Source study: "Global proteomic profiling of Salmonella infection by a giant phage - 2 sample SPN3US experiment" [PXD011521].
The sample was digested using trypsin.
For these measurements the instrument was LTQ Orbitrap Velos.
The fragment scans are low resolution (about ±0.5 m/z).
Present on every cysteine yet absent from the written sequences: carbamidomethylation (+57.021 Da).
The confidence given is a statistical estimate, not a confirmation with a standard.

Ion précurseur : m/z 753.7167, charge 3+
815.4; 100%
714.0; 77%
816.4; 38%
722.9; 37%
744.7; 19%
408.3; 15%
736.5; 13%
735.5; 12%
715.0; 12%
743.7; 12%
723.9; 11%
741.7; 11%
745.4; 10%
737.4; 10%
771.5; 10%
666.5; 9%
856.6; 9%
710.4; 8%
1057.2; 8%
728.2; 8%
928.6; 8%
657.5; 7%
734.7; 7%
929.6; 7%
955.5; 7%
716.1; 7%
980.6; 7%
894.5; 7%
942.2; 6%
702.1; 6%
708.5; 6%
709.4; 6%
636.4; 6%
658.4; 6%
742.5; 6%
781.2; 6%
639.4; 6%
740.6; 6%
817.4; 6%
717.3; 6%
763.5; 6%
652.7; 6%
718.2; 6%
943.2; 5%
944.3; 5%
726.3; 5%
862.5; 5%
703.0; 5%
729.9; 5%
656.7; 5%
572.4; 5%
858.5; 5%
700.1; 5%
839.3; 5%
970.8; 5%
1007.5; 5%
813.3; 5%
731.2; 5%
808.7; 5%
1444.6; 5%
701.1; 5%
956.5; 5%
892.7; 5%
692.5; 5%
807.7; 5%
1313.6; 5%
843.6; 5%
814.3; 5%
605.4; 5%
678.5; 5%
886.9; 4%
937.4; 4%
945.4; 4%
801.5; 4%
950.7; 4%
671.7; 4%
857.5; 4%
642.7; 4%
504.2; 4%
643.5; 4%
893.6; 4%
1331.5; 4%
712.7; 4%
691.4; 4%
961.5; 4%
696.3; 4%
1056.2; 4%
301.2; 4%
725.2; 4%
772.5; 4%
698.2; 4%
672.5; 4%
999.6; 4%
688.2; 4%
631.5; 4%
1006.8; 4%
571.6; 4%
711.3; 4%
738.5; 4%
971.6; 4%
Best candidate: NSVIDEVVVCDTIPLTDEIK, 75%; else NSVIDEVVVCDTIPLSEEIK, 15%
Another sequence also explains some of the peaks.
Precursor neutral mass: 2258.128 Da
Marked peaks (first sequence): 301.2 (b_3) | 408.3 (y_7^2) | 504.2 (y_4) | 605.4 (y_5) | 666.5 (b_12^2) | 714.0 (b_13-18^2) | 722.9 (b_13^2) | 771.5 (b_14^2) | 801.5 (y_14^2) | 815.4 (y_7) | 816.4 (y_7+i) | 856.6 (b_8) | 857.5 (b_8+i) | 928.6 (y_8) | 955.5 (b_9) | 956.5 (b_9+i)